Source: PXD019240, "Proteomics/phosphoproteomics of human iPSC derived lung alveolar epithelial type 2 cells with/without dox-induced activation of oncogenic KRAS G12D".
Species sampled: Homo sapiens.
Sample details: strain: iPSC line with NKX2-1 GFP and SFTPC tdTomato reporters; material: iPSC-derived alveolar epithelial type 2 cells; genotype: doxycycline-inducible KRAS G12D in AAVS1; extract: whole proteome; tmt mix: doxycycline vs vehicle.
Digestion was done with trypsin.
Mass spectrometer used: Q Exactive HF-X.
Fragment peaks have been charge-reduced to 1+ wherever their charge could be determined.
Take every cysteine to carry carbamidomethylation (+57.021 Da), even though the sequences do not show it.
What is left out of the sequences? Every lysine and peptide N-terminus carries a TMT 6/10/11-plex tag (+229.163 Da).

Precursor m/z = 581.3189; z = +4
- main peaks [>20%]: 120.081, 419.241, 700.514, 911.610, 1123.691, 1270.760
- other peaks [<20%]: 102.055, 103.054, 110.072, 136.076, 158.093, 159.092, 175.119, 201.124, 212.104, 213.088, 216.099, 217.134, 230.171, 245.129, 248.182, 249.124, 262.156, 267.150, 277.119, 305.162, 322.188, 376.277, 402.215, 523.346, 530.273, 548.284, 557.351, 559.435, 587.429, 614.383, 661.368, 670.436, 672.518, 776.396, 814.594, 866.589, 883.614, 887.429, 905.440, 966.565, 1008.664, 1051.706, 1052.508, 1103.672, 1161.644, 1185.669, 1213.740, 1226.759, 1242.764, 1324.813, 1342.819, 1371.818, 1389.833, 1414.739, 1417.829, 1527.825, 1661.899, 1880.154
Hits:
1. KIPNPDFFEDLEPFR (99%)
Modified residues: only the fixed ones | Elemental formula: C104[13C]8H166N22[15N]2O29 | Error: +0.1 ppm | Intensity explained: 84% | Bonds covered: 13 of 14 | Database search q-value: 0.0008 | Source protein: Calnexin (CANX, P27824) | Precursor neutral mass: 2321.246 Da
Peak identities:
imm E: 102.055
imm F: 120.081
y1-NH3: 158.093
y1: 175.119
int PN: 212.104
int PD: 213.088
int PF-CO: 217.134
whole tag: 230.171
int PF: 245.129
int FE-CO: 249.124
int FE: 277.119
y2-NH3: 305.162
y2: 322.188
y3-NH3: 402.215
y3: 419.241
y4-H2O: 530.273
y4: 548.284
a1: 559.435
b1: 587.429
y5: 661.368
a2: 672.518
b2: 700.514
y6: 776.396
a4: 883.614
y7-H2O: 887.429
y7: 905.440
b4: 911.610
b5: 1008.664
y8: 1052.508
b6: 1123.691
a7: 1242.764
b7: 1270.760
a8: 1389.833
b8: 1417.829
b10: 1661.899